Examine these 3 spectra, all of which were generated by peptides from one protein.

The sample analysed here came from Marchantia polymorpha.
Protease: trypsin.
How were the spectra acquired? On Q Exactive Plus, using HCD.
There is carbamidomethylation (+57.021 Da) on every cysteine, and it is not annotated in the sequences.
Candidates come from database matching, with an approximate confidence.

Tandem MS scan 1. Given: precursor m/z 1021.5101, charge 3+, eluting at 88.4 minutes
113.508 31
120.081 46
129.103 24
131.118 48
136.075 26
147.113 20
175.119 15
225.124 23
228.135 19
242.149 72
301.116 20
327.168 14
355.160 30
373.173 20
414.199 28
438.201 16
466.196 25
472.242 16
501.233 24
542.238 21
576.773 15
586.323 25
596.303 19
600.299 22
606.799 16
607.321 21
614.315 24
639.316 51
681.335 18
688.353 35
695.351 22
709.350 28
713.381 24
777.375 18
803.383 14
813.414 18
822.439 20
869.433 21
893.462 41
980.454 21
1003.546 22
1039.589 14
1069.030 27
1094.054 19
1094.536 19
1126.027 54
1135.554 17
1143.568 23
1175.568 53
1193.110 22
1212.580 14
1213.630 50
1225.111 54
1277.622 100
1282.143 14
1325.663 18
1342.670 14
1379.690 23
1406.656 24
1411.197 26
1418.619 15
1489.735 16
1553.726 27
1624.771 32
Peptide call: LQGDSIVVNGNDLLAFEPTVSHTITM[Oxidation]M[Oxidation]K, 99%
Matched peaks: {"1277.622": "y11", "242.149": "b2", "1225.111": "y22++", "1126.027": "y20++", "1175.568": "y21++", "639.316": "y11++", "1213.630": "y11-CH4SO", "120.081": "F immonium", "1624.771": "y14", "414.199": "b4", "1553.726": "y13", "1069.030": "y19++", "1411.197": "y26++", "586.323": "a6", "501.233": "b5", "614.315": "b6", "713.381": "b7", "1406.656": "y12", "129.103": "y1-H2O", "1143.568": "y21-CH4SO++", "225.124": "b2-NH3", "1193.110": "y22-CH4SO++", "869.433": "y15++", "542.238": "y4", "980.454": "y8", "373.173": "int GDSI", "301.116": "int QGD", "147.113": "y1", "596.303": "b6-H2O", "777.375": "y13++", "1325.663": "b13", "438.201": "y7-H2O++", "1489.735": "y13-CH4SO", "1212.580": "b12", "1342.670": "y12-CH4SO"}

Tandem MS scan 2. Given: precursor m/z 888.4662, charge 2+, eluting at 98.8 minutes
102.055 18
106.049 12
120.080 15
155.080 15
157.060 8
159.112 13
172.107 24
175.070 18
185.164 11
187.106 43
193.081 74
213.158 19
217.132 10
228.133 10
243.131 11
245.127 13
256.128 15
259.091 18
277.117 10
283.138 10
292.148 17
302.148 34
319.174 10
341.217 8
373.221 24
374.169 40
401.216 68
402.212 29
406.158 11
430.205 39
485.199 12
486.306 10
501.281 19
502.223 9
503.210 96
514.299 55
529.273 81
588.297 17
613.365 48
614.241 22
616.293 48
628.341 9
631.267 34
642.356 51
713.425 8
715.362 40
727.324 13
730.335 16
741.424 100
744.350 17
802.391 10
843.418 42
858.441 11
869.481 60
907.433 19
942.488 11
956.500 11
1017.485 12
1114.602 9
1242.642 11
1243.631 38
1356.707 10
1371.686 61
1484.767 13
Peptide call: GAPGFVIVQPFEEIVSS, 99%
Matched peaks: {"741.424": "b8", "503.210": "int PFEE", "529.273": "b6", "193.081": "y2", "401.216": "int PGFV", "1371.686": "b13", "869.481": "b9", "514.299": "int PGFVI", "642.356": "b7", "616.293": "int PFEEI", "613.365": "int PGFVIV", "374.169": "int PFE", "715.362": "int PFEEIV", "430.205": "b5", "302.148": "int PGF", "402.212": "a5", "501.281": "a6", "907.433": "y8", "102.055": "E immonium", "175.070": "y2-H2O", "292.148": "y3", "120.080": "F immonium", "1484.767": "b14", "1017.485": "y9-H2O", "106.049": "y1", "1242.642": "b12", "406.158": "int FEE", "283.138": "b4", "502.223": "int QPFE", "713.425": "a8", "341.217": "int IVQ"}

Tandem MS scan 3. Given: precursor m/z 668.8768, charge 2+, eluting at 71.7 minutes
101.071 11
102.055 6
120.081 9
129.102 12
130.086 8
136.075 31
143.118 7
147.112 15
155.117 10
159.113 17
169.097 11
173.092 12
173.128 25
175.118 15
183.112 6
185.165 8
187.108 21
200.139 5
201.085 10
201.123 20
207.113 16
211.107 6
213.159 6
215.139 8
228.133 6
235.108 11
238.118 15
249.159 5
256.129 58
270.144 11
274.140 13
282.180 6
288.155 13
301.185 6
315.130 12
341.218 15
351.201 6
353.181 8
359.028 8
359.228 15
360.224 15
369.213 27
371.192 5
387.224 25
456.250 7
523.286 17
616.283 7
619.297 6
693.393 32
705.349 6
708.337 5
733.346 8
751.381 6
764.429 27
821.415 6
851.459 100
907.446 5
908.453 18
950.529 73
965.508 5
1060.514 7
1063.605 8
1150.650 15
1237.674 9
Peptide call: VSSIVSAGLYNVK, 99%
Matched peaks: {"851.459": "y8", "950.529": "y9", "256.129": "b3-H2O", "693.393": "y6", "136.075": "Y immonium", "764.429": "y7", "369.213": "b4-H2O", "173.128": "int SI-CO", "387.224": "b4", "187.108": "b2", "201.123": "int SI", "159.113": "a2", "523.286": "y4", "359.228": "a4", "1150.650": "y11", "360.224": "y3", "147.112": "y1", "274.140": "b3", "288.155": "int SSI", "129.102": "y1-H2O", "270.144": "int SSI-H2O", "169.097": "b2-H2O", "1237.674": "y12", "1063.605": "y10", "185.165": "int IV-CO", "130.086": "y1-NH3", "183.112": "int SI-H2O", "213.159": "int IV"}

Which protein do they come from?
Altered inheritance of mitochondria protein 24, mitochondrial (Mp_4g15130, A0AAF6BA37).

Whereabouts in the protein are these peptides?
LQGDSIVVNGNDLLAFEPTVSHTITMMK (114-141), VSSIVSAGLYNVK (143-155), GAPGFVIVQPFEEIVSS (227-243).

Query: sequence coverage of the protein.
The peptides include 58 of the 243 residues of the protein (24%).